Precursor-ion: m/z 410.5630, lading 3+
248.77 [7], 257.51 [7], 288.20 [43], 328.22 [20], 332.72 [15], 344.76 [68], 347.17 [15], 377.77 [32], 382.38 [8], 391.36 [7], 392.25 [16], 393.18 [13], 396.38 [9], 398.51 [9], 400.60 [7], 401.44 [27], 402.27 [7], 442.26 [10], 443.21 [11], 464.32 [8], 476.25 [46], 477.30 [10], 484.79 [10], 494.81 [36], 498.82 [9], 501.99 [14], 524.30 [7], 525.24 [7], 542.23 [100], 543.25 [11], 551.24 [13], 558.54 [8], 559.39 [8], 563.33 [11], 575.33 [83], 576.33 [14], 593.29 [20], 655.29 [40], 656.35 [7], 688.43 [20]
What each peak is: 288.20: y5^2, 328.22: b6^2, 344.76: y6^2, 347.17: y3, 377.77: b7^2, 442.26: b8^2, 443.21: b4, 476.25: y4, 477.30: y4 iso1, 498.82: b9^2, 524.30: b5-H2O, 542.23: b5 or b10^2, 551.24: y10^2, 575.33: y5, 576.33: y5 iso1, 655.29: b6, 656.35: b6 iso1, 688.43: y6
Top hit: QQEGVIVELSK [70%] or QQEGVIVEISK [25%]
These differ only by I and L, which have the same mass.
Precursor neutral mass: 1228.667 Da

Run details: Digestion was done with trypsin. MS2 spectra: CID, acquired on LTQ Orbitrap Velos. Expect fragment mass errors of up to 0.5 m/z.